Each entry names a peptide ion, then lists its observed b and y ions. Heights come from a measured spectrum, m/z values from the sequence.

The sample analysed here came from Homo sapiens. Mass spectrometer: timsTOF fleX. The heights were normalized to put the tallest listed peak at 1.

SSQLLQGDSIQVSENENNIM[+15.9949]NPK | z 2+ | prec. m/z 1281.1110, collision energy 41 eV
829.405=0.90 b8
1089.499=0.59 y9
1157.580=0.36 b11
1218.542=1.00 y10
1404.642=0.31 y12

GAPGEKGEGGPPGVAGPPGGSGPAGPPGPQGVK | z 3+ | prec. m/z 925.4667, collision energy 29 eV
595.794=1.00 b14 2+
726.342=0.46 b8
728.881=0.64 y17 2+
779.441=0.80 y8
792.910=0.49 y19 2+
969.969=0.83 b24 2+
996.518=0.62 y24 2+
998.480=0.44 b25 2+
1172.569=0.60 b29 2+
1190.580=0.39 b14
1261.617=0.32 b15
1456.754=0.66 y17

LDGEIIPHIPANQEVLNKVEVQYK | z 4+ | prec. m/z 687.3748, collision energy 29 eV
415.182=0.46 b4
438.235=0.40 y3
504.280=1.00 y8 2+
528.266=0.57 b5
537.303=0.34 y4
641.350=0.23 b6
666.346=0.36 y5
764.394=0.23 b14 2+
765.414=0.28 y6
795.928=0.27 y13 2+
831.446=0.42 y14 2+
875.462=0.20 b8
879.973=0.35 y15 2+
927.491=0.14 b17 2+
936.515=0.29 y16 2+
988.546=0.10 b9
1005.044=0.09 y17 2+
1007.552=0.21 y8
1053.571=0.38 y18 2+
1156.636=0.26 b11

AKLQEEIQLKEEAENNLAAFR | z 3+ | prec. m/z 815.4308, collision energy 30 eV
313.223=0.53 b3
393.224=0.45 y3
441.282=0.41 b4
464.262=0.61 y4
467.741=0.86 y8 2+
577.346=0.65 y5
655.869=0.73 b11 2+
691.389=0.67 y6
699.367=1.00 b6
720.391=0.76 b12 2+
805.432=0.31 y7
816.921=0.67 y14 2+
873.463=0.60 y15 2+
934.473=0.83 b16 2+
934.474=0.67 y8
937.984=0.57 y16 2+
940.510=0.41 b8
991.015=0.83 b17 2+
1002.505=0.87 y17 2+
1053.594=0.23 b9
1062.053=0.41 b19 2+
1123.077=0.77 y19 2+
1134.554=0.11 y10
1181.689=0.43 b10
1263.596=0.18 y11

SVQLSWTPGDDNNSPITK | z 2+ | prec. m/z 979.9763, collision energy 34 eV
315.166=1.00 b3
458.297=0.55 y4
701.362=0.26 b6
773.415=0.06 y7
802.409=0.52 b7
888.442=0.18 y8
1157.543=0.50 y11
1258.591=0.33 y12
1300.580=0.21 b12
1531.702=0.38 y14